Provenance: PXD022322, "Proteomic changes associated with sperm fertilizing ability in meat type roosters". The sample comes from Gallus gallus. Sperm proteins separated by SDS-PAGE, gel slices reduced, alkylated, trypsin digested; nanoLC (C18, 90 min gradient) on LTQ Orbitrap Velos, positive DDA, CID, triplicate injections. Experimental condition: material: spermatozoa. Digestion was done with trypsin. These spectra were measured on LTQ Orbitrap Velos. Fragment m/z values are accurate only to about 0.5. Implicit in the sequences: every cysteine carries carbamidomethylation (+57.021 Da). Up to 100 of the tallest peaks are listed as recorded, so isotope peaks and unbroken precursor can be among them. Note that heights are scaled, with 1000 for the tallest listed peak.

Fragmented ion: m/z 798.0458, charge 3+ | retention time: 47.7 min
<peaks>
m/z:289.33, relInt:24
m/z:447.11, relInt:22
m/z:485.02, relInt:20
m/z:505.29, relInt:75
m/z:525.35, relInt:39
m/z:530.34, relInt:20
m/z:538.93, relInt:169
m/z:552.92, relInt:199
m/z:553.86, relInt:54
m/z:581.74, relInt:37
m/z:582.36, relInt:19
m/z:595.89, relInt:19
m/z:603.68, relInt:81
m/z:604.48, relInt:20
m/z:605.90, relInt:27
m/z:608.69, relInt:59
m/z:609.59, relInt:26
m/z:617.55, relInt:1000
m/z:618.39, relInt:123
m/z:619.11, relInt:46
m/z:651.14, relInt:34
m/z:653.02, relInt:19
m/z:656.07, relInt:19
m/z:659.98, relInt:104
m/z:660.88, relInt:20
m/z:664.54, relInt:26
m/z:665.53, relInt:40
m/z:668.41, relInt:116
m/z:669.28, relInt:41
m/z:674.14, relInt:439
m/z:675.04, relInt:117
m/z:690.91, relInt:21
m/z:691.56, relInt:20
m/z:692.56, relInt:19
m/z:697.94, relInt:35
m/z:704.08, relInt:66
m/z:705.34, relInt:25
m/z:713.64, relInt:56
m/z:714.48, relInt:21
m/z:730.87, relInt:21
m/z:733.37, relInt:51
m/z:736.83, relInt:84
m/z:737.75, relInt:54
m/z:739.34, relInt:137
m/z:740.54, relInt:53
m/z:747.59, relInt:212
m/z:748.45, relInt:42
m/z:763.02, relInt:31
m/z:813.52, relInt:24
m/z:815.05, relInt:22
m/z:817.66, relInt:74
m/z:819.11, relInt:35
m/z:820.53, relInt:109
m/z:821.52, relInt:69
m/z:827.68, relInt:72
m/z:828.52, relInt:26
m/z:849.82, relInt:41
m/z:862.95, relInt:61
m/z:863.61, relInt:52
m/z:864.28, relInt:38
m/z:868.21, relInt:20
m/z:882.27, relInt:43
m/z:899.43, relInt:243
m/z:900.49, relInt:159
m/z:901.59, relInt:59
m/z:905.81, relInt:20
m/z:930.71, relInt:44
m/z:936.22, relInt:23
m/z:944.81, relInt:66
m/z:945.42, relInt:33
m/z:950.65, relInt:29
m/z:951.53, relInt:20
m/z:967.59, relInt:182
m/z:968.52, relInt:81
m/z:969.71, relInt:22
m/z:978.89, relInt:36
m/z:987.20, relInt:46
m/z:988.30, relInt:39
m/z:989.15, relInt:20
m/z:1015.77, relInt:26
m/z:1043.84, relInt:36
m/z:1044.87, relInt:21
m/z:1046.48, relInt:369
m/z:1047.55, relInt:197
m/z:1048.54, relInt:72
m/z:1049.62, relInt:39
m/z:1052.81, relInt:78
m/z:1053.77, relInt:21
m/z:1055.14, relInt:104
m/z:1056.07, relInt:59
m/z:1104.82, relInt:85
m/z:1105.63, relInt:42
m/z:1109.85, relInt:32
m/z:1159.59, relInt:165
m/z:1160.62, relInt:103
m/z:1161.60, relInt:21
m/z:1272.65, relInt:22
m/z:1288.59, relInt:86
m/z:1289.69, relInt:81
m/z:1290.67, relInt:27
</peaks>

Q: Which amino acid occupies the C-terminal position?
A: R (arginine).

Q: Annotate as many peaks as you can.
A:
  617.55 b10^2
  674.14 b11^2
  1046.48 y8
  899.43 y7
  747.59 b12^2
  552.92 b9^2
  1047.55 y8 13C
  967.59 b8
  1159.59 y9
  900.49 y7 13C
  739.34 y6
  668.41 y5
  820.53 b7
  1055.14 y16^2
  1160.62 y9 13C
  1288.59 y10
  1104.82 y17^2
  736.83 y17^3
  968.52 b8 13C
  1289.69 y10 13C
  505.29 y4
  821.52 b7 13C
  862.95 b14^2
  669.28 y5 13C
  691.56 b6

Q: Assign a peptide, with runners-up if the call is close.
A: {"AIVHRNEFHEIFCAYSENR": 0.99}

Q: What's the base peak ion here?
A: m/z 617.55 is due to b10^2, that is, the first 10 residues (AIVHRNEFHE), charge 2+.

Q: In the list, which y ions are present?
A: y4, y5, y6, y7, y8, y9, y10, y16 and y17.

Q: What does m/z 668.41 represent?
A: mz=668.41; ion=y5; description=the last 5 residues (YSENR), charge 1+

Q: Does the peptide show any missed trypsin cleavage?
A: 1 missed: after R5.